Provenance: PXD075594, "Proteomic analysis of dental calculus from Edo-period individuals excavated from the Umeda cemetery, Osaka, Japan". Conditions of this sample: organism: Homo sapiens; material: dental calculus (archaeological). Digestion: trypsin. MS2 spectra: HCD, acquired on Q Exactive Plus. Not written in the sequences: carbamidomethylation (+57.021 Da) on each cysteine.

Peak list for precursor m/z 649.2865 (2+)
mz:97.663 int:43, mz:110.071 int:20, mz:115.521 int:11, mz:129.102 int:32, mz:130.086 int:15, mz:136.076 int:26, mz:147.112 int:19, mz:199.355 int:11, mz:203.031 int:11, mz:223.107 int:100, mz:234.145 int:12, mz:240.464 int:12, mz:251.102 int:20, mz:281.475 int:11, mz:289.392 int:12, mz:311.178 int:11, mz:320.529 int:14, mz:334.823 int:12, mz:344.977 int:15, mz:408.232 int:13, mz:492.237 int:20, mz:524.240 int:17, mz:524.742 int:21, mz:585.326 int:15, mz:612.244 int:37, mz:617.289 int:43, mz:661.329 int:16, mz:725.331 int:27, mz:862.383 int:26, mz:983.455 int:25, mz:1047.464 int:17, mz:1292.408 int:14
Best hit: SYGGAHLAM[Oxidation]CSK
Certainty: 0.99
PTMs: oxidation on M9
Elemental formula: C53H84N16O18S2
Matched intensity: 67%
Backbone bonds with an ion: 6 of 11
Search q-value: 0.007
Neutral mass: 1296.558 Da
Assigned peaks:
| m/z | ion |
|---|---|
| 223.107 | a2 |
| 617.289 | parent-CH4SO^2+ |
| 612.244 | y5 |
| 129.102 | y1-H2O |
| 725.331 | y6 |
| 862.383 | y7 |
| 136.076 | imm(Y) |
| 524.742 | y10^2+ isotope |
| 492.237 | y10-CH4SO^2+ |
| 110.071 | imm(H) |
| 251.102 | b2 |
| 147.112 | y1 |
| 1047.464 | y10 |
| 524.240 | y10^2+ |
| 661.329 | y6-CH4SO |
| 130.086 | y1-NH3 |
| 234.145 | y2 |